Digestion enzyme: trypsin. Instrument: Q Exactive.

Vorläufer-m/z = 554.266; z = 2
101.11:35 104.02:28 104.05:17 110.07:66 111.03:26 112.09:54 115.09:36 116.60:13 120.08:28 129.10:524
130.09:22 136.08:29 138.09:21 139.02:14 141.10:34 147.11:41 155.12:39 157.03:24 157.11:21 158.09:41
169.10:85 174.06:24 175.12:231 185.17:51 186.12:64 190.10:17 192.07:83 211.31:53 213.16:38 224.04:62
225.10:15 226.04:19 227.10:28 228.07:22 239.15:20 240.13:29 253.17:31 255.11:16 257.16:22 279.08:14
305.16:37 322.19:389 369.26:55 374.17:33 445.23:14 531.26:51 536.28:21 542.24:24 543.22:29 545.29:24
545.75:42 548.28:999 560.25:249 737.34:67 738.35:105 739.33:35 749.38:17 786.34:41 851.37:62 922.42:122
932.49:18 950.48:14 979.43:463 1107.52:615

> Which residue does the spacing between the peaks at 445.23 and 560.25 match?
Observed difference: 115.02. Matching residue: aspartate (D). Residue mass: 115.03.

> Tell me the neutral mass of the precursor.
1106.517 Da = 2 × (m/z − 1.00728).

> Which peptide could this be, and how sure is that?
* KGAGMDPEFR	0.99

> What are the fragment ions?
- 101.11: a1
- 104.05: imm(M)
- 112.09: imm(R-NH3)
- 120.08: imm(F)
- 157.11: y1-H2O
- 158.09: y1-NH3
- 169.10: b2-NH3
- 175.12: y1
- 186.12: b2
- 227.10: internal-PE
- 239.15: b3-H2O
- 240.13: b3-NH3
- 257.16: b3
- 305.16: y2-NH3
- 322.19: y2
- 374.17: internal-PEF
- 445.23: b5
- 531.26: y4-NH3
- 542.24: b6-H2O
- 543.22: b6-NH3
- 545.75: precursor-NH3^2
- 548.28: y4
- 560.25: b6
- 786.34: b8
- 851.37: y7
- 922.42: y8
- 979.43: y9
- 1107.52: precursor

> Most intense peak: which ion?
mz=548.28; ion=y4; description=the last 4 residues (PEFR), charge 1+